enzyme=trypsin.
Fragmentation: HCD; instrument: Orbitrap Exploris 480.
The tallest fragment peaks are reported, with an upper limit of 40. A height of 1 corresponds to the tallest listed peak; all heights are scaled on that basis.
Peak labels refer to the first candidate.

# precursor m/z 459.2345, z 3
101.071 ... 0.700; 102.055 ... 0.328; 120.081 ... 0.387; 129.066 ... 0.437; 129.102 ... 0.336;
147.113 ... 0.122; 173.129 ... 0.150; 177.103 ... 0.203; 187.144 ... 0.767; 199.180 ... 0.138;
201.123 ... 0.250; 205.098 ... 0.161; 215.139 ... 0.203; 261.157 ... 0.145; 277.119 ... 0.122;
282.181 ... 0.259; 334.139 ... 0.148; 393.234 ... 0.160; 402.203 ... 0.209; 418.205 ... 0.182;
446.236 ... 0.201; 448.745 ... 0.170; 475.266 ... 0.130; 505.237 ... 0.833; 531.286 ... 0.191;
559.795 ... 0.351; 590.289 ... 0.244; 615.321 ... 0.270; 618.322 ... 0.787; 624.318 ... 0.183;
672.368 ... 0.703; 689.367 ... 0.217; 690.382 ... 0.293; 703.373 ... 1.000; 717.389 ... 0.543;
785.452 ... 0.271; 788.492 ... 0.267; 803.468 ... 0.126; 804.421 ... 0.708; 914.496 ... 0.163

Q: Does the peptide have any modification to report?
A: No modifications to list.

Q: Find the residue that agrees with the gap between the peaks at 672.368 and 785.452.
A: The gap is 113.084, which matches leucine or isoleucine (L/I), residue mass 113.084.

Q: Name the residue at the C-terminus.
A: The residue is lysine (K).

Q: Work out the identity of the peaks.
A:
  101.07 a2
  102.06 imm E
  120.08 imm F
  129.07 b2
  129.10 y1-H2O
  147.11 y1
  261.16 y2
  334.14 int. EGF
  393.23 y7++
  448.75 y8-H2O++
  531.29 y9++
  559.80 y10++
  624.32 y11++
  672.37 y6
  785.45 y7
  914.50 y8

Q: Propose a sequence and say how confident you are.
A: GAEGFEIGPKENK
Estimated probability: 0.99

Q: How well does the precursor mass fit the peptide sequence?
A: The error is +2.7 ppm relative to the theoretical m/z of 459.2333.

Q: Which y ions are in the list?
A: y1, y2, y6, y7, y8, y9, y10 and y11.

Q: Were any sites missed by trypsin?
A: 1 missed: after K10.